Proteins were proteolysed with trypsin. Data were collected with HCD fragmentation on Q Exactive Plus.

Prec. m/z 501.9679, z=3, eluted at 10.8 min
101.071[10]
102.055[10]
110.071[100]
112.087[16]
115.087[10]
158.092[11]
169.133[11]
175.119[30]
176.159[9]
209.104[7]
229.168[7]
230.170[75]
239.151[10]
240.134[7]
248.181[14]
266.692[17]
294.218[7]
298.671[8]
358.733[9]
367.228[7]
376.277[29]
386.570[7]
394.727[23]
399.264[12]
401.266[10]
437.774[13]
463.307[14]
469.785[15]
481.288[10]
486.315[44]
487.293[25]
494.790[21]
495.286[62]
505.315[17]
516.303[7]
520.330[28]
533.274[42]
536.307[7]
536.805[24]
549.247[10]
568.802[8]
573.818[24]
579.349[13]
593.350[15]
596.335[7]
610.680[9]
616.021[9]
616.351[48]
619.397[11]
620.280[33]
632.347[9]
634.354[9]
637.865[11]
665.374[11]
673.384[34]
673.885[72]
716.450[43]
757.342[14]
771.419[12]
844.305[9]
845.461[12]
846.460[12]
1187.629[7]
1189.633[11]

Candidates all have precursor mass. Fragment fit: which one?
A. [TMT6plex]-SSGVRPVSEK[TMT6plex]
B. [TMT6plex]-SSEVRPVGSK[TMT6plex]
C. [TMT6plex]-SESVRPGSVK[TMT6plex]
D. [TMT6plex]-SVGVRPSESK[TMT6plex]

The answer is B, [TMT6plex]-SSEVRPVGSK[TMT6plex]. Series b and y, matched ions: 2 for A, 10 for B, 8 for C and 3 for D.

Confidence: high
Ions assigned: E immonium at 102.055, R-NH3 immonium at 112.087, intact tag at 230.170, y_5++ at 358.733, y_1 at 376.277, b_5++ at 394.727, y_2 at 463.307, y_7++ at 486.315, y_3 at 520.330, b_3 at 533.274, y_4 at 619.397, b_4 at 632.347, y_5 at 716.450, b_5-NH3 at 771.419